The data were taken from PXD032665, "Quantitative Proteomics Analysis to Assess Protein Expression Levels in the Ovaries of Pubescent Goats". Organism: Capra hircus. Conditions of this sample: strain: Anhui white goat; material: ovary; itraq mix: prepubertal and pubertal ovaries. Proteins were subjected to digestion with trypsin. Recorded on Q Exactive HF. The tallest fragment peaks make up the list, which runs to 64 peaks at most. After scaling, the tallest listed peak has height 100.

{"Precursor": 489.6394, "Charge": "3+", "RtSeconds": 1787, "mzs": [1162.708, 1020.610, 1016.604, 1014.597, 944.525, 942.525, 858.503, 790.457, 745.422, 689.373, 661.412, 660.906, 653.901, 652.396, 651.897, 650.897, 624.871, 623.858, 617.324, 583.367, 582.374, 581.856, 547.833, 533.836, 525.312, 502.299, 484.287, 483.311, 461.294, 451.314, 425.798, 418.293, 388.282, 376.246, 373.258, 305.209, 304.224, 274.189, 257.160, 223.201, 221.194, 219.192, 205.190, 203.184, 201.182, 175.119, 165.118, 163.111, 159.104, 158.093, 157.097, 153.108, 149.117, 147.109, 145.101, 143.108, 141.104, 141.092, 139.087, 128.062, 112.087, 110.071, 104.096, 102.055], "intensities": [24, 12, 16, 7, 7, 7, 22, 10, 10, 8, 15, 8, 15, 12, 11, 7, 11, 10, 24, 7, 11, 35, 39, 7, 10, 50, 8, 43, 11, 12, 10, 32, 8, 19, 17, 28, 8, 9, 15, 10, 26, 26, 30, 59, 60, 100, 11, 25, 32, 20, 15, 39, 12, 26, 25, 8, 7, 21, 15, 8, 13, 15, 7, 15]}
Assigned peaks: 175.119 is y1, 502.299 is y4, 483.311 is b3²⁺, 547.833 is b4²⁺, 418.293 is b1, 305.209 is intact tag, 617.324 is y5, 158.093 is y1-NH3, 373.258 is y3, 257.160 is y2-NH3, 102.055 is immonium E, 112.087 is immonium R-NH3, 525.312 is y6²⁺, 425.798 is b2²⁺, 274.189 is y2, 484.287 is y4-H2O
Peptide call: (itraq8)-LK(itraq8)DEVVR (prob. 99%)
Precursor error: -7.8 ppm; Bonds covered: 6 of 6; Neutral mass: 1465.896 Da